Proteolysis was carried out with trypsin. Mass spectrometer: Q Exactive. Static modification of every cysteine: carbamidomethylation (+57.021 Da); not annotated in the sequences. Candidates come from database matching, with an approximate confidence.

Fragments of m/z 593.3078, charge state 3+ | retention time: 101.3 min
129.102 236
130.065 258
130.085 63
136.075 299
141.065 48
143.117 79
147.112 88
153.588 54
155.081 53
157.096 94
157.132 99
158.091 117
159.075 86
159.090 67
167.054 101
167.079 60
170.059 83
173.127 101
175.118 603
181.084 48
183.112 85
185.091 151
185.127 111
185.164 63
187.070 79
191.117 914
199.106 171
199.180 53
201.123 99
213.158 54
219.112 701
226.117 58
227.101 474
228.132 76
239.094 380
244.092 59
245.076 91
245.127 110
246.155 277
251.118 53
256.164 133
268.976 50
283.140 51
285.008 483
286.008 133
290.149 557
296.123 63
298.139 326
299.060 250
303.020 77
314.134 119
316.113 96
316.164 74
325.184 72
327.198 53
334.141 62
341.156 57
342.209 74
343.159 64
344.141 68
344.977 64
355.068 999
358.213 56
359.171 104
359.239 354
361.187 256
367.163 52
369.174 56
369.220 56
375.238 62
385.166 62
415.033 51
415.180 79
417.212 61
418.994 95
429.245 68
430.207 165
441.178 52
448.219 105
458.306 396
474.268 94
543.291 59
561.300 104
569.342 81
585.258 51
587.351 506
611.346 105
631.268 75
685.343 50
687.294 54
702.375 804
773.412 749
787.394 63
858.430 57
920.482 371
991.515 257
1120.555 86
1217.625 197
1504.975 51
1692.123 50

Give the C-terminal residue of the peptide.
R, arginine.

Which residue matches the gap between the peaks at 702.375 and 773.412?
Measured gap 71.037 versus residue mass 71.037: a match to alanine (A).

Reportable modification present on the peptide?
No, none.

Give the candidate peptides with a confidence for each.
AFAALSPEAFADEVLAR
Conf.: 99%
Could also be: none

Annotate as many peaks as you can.
157.10 = internal SP-28 | 157.13 = internal AL-28 | 158.09 = y1-17 | 159.08 = internal AD-28 | 173.13 = internal LS-28 | 175.12 = y1 | 183.11 = internal LS-18 | 185.09 = internal SP | 185.13 = internal AL | 185.16 = internal VL-28 | 187.07 = internal AD | 191.12 = a2 | 199.11 = internal PE-28 | 201.12 = internal LS | 213.16 = internal VL | 219.11 = b2 | 227.10 = internal PE | 245.08 = internal DE | 246.16 = y2 | 256.16 = internal AAL | 290.15 = b3 | 296.12 = internal SPE-18 | 298.14 = internal PEA | 314.13 = internal SPE | 316.11 = internal ADE | 334.14 = internal FAD | 342.21 = y3-17 | 344.14 = internal DEV | 359.24 = y3 | 361.19 = b4 | 415.18 = internal ADEV | 458.31 = y4 | 474.27 = b5 | 543.29 = b6-18 | 561.30 = b6 | 569.34 = y5-18 | 587.35 = y5 | 631.27 = internal PEAFAD | 685.34 = y6-17 | 702.38 = y6 | 773.41 = y7 | 787.39 = b8 | 858.43 = b9 | 920.48 = y8 | 991.52 = y9 | 1120.56 = y10

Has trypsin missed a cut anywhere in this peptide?
The peptide contains none.

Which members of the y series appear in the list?
y1, y2, y3, y4, y5, y6, y7, y8, y9 and y10.

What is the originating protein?
Riboflavin biosynthesis protein (ribF, A0A0K2GC60), residues 96 to 112.

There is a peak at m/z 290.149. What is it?
That's b3 at m/z 290.149, in other words the first 3 residues (AFA), charge 1+.